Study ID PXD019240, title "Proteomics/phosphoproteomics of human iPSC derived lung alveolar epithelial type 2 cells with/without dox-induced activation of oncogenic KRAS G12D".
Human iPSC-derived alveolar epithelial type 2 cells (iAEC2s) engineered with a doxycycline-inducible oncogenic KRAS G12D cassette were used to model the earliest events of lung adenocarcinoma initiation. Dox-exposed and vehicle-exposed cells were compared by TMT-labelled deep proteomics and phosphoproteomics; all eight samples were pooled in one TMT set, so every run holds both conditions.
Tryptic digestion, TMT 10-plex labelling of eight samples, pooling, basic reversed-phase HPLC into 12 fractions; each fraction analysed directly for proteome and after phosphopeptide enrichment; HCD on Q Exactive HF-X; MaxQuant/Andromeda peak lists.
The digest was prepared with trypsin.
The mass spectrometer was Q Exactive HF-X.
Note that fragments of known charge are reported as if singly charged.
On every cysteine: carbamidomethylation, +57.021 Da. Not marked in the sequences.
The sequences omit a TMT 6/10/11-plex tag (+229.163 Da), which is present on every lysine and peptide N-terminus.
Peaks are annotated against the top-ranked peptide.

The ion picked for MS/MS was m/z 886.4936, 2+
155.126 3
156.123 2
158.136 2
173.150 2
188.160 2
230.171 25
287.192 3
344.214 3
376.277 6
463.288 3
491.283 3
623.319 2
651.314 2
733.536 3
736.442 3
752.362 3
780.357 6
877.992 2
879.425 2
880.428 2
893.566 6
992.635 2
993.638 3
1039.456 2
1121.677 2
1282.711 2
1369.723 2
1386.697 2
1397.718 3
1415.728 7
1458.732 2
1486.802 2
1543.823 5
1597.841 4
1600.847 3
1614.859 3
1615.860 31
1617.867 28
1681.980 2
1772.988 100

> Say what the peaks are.
| m/z | ion |
|---|---|
| 376.28 | y1 |
| 733.54 | y2 |
| 893.57 | y3 |
| 992.64 | y4 |
| 1121.68 | y5 |
| 287.19 | b1 |
| 344.21 | b2 |
| 491.28 | b3 |
| 651.31 | b4 |
| 780.36 | b5 |
| 879.43 | b6 |
| 1039.46 | b7 |
| 463.29 | a3 |
| 623.32 | a4 |
| 752.36 | a5 |
| 230.17 | tag ion |

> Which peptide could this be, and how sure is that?
GGFCEVCKK
Confidence in the match: 99%